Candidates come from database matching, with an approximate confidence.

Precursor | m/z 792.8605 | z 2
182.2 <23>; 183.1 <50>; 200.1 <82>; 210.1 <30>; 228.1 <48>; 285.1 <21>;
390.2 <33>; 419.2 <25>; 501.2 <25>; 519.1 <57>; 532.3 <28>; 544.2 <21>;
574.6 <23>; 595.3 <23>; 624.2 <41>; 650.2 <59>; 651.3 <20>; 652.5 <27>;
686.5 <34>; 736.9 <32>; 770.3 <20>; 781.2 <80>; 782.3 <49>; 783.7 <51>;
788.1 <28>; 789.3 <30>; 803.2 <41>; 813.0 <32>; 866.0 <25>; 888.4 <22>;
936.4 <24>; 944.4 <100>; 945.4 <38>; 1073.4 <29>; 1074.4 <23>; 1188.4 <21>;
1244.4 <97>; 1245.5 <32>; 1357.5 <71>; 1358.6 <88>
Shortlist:
  QVLGNEYMMESQR: almost certain
Modifications: none
Formula: C65H105N19O23S2
Theoretical neutral mass: 1583.7072 Da
Intensity explained: 59%
Backbone bonds with an ion: 8 of 12
Protein match: Phycobilisome linker polypeptide (Tery_0985, Q117F9)
Residues: 41-53
Protein's organism: Trichodesmium erythraeum
Fragment ions: 200.1 = a2, 210.1 = b2-H2O, 228.1 = b2, 285.1 = y2-H2O, 390.2 = y3, 501.2 = y4-H2O, 519.1 = y4, 650.2 = y5, 651.3 = y5 M+1, 781.2 = y6, 782.3 = y6 M+1, 783.7 = precursor-H2O++, 944.4 = y7, 945.4 = y7 M+1, 1073.4 = y8, 1074.4 = y8 M+1, 1244.4 = y10, 1245.5 = y10 M+1, 1357.5 = y11

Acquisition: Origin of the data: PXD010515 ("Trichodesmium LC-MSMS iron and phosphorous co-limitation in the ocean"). Sample organism: Trichodesmium erythraeum IMS101. Sample conditions: strain: IMS101. Proteolytic enzyme: trypsin. Tandem mass spectra were obtained on Orbitrap Fusion. Fragment masses are of low resolution, good to about 0.5 m/z.